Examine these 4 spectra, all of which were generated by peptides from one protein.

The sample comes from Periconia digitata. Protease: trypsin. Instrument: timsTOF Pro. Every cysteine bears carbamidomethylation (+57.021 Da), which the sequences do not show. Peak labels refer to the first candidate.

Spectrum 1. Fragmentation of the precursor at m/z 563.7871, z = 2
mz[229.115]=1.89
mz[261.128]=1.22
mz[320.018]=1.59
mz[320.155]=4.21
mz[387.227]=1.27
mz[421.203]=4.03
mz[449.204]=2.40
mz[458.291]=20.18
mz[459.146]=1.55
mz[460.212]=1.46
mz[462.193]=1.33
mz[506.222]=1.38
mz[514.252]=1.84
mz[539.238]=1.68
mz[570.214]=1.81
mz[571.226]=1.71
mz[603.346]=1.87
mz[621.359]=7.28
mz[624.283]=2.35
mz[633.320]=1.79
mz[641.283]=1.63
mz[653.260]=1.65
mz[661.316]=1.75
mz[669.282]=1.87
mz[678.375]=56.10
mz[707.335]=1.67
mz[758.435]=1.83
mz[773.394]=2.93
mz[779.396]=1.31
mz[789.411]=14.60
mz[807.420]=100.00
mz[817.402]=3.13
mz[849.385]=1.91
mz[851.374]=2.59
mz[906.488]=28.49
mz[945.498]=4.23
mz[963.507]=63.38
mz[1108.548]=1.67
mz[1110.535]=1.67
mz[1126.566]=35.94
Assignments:
- internal-VE, 229.115
- b3, 320.155
- a4, 421.203
- b4, 449.204
- y4, 458.291
- b5, 506.222
- y5-H2O, 603.346
- y5, 621.359
- b6, 669.282
- y6, 678.375
- y7-H2O, 789.411
- y7, 807.420
- b8-H2O, 849.385
- y8, 906.488
- y9-H2O, 945.498
- y9, 963.507
- precursor, 1126.566
Proposed sequence: YGVEGYPTLK
Certainty: firm, 99%

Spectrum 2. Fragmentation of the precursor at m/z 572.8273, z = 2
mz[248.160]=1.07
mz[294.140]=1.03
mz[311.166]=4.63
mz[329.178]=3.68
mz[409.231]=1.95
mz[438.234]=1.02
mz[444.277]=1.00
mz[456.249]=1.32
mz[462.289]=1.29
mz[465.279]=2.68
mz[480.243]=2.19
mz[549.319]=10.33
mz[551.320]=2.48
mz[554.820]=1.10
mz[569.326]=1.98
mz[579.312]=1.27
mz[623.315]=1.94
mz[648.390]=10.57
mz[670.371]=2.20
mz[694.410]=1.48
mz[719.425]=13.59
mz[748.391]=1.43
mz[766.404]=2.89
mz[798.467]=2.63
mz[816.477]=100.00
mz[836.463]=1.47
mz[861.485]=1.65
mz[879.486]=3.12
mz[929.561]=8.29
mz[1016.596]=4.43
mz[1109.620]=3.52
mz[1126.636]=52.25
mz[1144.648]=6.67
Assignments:
- y2, 248.160
- b3-H2O, 311.166
- b3, 329.178
- y4-H2O, 444.277
- y4, 462.289
- y9^2+, 465.279
- b5-NH3, 480.243
- y5, 549.319
- internal-PAVSTL, 569.326
- b6-NH3, 579.312
- y6, 648.390
- y7, 719.425
- b8-H2O, 766.404
- y8-H2O, 798.467
- y8, 816.477
- b9-H2O, 879.486
- y9, 929.561
- y10, 1016.596
- precursor, 1144.648
Proposed sequence: QSLPAVSTLTK
Certainty: firm, 99%

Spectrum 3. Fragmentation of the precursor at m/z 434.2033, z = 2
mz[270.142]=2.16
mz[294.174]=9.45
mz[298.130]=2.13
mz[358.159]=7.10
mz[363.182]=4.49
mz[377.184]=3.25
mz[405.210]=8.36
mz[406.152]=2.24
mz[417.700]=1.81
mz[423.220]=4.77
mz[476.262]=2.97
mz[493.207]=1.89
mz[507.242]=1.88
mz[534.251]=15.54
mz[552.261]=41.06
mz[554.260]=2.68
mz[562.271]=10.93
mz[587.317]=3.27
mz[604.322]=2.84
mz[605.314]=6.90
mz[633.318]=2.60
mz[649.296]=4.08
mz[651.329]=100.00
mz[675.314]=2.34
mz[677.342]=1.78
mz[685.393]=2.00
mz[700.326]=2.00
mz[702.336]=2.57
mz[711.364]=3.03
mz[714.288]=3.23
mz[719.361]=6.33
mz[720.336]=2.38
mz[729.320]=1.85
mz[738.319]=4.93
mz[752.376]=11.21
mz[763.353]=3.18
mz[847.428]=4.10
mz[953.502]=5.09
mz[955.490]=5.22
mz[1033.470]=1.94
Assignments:
- internal-VEE, 358.159
- y3-H2O, 405.210
- y3, 423.220
- y4-H2O, 534.251
- y4, 552.261
- y5-H2O, 633.318
- y5, 651.329
- y6, 752.376
Proposed sequence: DTVEEFK
Certainty: good, 95%

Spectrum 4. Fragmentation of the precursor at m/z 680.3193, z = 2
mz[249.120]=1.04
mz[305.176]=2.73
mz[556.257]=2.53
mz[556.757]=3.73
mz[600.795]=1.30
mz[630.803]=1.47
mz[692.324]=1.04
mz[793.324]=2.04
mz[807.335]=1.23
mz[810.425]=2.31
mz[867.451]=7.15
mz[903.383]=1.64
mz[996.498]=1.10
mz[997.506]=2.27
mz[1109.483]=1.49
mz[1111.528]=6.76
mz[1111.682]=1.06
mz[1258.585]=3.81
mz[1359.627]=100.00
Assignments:
- b2, 249.120
- y3, 305.176
- y10^2+, 556.257
- b7, 793.324
- y7, 810.425
- y8, 867.451
- y9, 996.498
- y10, 1111.528
- y11, 1258.585
- precursor, 1359.627
Proposed sequence: TFDEGKDVYTGK
Certainty: firm, 99%

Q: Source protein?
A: Protein disulfide-isomerase (PDIGIT_LOCUS11602, A0A9W4UND8).

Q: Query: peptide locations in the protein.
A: YGVEGYPTLK (86-95), QSLPAVSTLTK (122-132), DTVEEFK (133-139), TFDEGKDVYTGK (198-209).

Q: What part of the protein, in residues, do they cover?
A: Residue count: 40 covered of 535 total (7%).